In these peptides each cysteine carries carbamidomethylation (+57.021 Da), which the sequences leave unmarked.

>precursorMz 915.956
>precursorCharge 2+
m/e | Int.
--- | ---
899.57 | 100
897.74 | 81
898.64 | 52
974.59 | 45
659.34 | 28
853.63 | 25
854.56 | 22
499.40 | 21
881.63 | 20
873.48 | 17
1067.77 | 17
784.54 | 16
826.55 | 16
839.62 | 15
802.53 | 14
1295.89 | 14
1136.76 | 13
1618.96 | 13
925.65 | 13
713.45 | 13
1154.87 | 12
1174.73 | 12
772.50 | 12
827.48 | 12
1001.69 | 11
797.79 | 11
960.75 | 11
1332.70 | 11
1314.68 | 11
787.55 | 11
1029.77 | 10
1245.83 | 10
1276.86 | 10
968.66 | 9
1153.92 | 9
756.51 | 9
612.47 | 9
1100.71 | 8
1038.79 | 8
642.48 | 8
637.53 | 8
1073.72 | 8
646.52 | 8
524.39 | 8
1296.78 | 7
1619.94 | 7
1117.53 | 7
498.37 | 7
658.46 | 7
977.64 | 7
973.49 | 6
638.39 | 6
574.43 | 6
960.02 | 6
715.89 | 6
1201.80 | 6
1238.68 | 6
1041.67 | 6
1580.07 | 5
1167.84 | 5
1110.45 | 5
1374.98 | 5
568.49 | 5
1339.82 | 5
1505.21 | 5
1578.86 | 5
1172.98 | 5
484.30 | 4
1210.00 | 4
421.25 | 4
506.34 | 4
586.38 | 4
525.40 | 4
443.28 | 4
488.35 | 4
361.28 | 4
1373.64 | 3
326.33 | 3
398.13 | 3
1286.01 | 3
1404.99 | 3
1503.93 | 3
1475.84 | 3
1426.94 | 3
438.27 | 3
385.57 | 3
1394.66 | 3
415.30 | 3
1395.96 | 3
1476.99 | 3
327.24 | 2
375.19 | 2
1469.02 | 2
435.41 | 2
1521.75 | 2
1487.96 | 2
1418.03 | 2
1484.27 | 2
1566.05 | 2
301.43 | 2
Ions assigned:
- y4, 499.40
- y5 +C, 659.34
- y6 +L, 772.50
- y7 +T, 873.48
- y8 +T, 974.59
- y9 +V, 1073.72
- y10 +T, 1174.73
- y11 +A, 1245.83
- y13 +IE, 1487.96
- b5, 586.38
- b12, 1332.70
- b3-H2O, 326.33
- b5-H2O, 568.49
- b8-H2O, 839.62
- b10-H2O, 1041.67
Putative peptide: ELTIEATVTTLCPCSK(+8.01)
Match probability: 99%
Formula: C70[13C]6H131N17[15N]2O28S2 | Explained intensity: 19% | Bonds covered: 9 of 15 | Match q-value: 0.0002 | Protein: GTP cyclohydrolase FolE2 (folE2, A6QEL9) | Observed mass: 1829.897 Da | Residues the ladder does not order: E1-T3, I4-E5, P13-K16

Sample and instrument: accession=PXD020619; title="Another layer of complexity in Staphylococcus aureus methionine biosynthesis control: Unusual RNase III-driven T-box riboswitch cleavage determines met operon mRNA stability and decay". In terms of species, the sample is from Staphylococcus aureus subsp. aureus str. Newman. The study examines how a T-box riboswitch and RNase III/RNase J-mediated RNA decay control the methionine biosynthesis operon metICFE-mdh in Staphylococcus aureus. For proteomics, bacteria grown in chemically defined medium without methionine were given methionine and sampled over time, both for label-free protein quantification and for protein half-life determination by a SILAC-style heavy/light arginine and lysine medium switch. Sample details: strain: Newman; material: cells; medium: chemically defined medium without methionine; treatment: methionine addition after methionine deprivation; dose: 10 mM methionine. Digestion was done with trypsin. MS2 resolution: low (0.5 m/z tolerance).